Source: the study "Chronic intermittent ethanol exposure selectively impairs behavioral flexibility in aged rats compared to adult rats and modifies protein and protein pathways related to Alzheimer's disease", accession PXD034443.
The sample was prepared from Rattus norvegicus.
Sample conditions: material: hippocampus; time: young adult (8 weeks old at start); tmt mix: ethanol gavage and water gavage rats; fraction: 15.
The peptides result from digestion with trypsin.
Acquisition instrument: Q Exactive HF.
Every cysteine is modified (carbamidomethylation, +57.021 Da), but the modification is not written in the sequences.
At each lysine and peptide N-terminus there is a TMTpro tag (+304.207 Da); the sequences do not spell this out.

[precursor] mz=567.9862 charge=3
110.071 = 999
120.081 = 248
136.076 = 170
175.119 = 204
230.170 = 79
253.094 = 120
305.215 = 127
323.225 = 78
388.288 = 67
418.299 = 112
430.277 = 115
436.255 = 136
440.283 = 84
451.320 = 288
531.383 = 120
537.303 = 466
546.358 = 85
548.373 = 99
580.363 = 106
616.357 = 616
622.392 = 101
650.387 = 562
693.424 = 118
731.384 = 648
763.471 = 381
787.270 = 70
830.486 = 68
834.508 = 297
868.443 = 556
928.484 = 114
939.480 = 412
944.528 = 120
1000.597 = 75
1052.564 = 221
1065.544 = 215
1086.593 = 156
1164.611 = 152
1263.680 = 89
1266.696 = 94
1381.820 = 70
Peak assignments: 110.071: immonium H; 175.119: y1; 253.094: internal-HD; 305.215: cleaved tag; 430.277: y4; 436.255: b1; 537.303: b2; 616.357: y5; 622.392: a3; 650.387: b3; 731.384: y6; 763.471: b4; 834.508: b5; 868.443: y7; 939.480: y8; 1052.564: y9; 1086.593: b7; 1266.696: y11
Hits:
* MTILAHDWAALR	99%
Chemical formula: C71[13C]7H125N19[15N]2O19S; Calculated monoisotopic mass: 1700.9357 Da; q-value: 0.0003; Protein match: Spectrin alpha chain, erythrocytic 1 (Spta1, D4A678); Organism: Rattus norvegicus